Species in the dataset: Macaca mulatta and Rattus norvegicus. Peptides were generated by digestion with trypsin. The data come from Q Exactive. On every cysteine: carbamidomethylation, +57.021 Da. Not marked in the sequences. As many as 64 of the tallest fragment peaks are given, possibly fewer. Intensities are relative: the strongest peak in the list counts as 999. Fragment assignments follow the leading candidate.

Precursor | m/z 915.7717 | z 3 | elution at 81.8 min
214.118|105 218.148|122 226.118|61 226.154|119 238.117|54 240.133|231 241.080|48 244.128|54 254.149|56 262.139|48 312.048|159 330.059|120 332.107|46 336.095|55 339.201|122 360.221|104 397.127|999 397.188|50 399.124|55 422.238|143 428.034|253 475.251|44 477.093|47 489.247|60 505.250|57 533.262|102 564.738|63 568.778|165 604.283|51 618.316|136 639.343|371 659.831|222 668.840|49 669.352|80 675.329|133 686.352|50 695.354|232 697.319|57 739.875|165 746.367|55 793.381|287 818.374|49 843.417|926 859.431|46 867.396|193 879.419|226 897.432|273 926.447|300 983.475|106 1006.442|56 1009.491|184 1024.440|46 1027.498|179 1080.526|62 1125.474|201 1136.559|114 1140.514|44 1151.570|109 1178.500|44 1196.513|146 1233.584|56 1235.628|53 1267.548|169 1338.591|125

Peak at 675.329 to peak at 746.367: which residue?
With a residue mass of 71.037, alanine (A) matches the gap of 71.038.

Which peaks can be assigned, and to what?
| m/z | ion |
|---|---|
| 214.118 | int(AAA) |
| 218.148 | y2 |
| 226.118 | int(TAA-H2O) |
| 226.154 | int(PK) |
| 240.133 | int(PAA) |
| 241.080 | b2-H2O |
| 244.128 | int(TAA) |
| 339.201 | int(VPAA) |
| 360.221 | y4 |
| 475.251 | y5 |
| 533.262 | b10 2+ |
| 568.778 | b11 2+ |
| 604.283 | y6 |
| 618.316 | b12 2+ |
| 639.343 | int(PKQADV) |
| 659.831 | b13-H2O 2+ |
| 668.840 | b13 2+ |
| 675.329 | y7 |
| 695.354 | b14-H2O 2+ |
| 739.875 | b15 2+ |
| 746.367 | y8 |
| 843.417 | y9 |
| 867.396 | y19-H2O 2+ |
| 879.419 | b8-H2O |
| 897.432 | b8 |
| 926.447 | y10-H3PO4 |
| 1024.440 | y10 |
| 1027.498 | y11-H3PO4 |
| 1125.474 | y11 |
| 1136.559 | b11 |
| 1178.500 | y12-H2O |
| 1196.513 | y12 |
| 1235.628 | b12 |
| 1267.548 | y13 |
| 1338.591 | y14 |

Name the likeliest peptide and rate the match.
EEPKQADVPAAVTAAAATT[+79.9663]PAAEDAAAK, almost certain, 98%

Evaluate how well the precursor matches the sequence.
Theoretical m/z 915.7708; mass error +1.0 ppm.

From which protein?
Neuromodulin (EGK_11312, G7MKD0, Macaca mulatta), residues 200 to 227 (shared; other genes: 1).

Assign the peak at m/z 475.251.
The ion y5 gives the peak at m/z 475.251; it corresponds to the last 5 residues (DAAAK), charge 1+.